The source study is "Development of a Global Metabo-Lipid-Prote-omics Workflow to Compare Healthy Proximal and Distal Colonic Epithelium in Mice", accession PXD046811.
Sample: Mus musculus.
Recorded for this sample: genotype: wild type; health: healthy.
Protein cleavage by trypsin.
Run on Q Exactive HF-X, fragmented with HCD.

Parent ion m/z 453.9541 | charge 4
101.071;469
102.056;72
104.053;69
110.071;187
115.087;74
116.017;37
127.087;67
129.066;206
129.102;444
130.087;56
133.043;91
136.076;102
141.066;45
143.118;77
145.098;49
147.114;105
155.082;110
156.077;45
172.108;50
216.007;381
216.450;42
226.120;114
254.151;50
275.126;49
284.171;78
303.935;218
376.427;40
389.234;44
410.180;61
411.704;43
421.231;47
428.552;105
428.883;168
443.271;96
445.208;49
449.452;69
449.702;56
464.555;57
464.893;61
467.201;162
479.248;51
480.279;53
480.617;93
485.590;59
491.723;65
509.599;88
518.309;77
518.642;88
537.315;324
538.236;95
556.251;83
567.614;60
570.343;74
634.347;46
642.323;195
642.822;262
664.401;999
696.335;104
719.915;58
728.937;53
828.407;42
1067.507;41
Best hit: QGLKC[Carbamidomethyl]EDC[Carbamidomethyl]GMNVHHK
Estimated probability: 90%
Precursor mass error: +0.4 ppm | Intensity explained: 26% | Backbone bonds with an ion: 6 of 14 | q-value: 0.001
Annotation: {"a1": 101.071, "imm E": 102.056, "imm M": 104.053, "imm H": 110.071, "y1-H2O": 129.102, "y1-NH3": 130.087, "imm C(cam)": 133.043, "y1": 147.114, "y2": 284.171, "y7^2": 411.704, "y3": 421.231, "precursor-H2O^4": 449.452, "precursor-NH3^4": 449.702, "y8^2": 491.723, "y5": 634.347}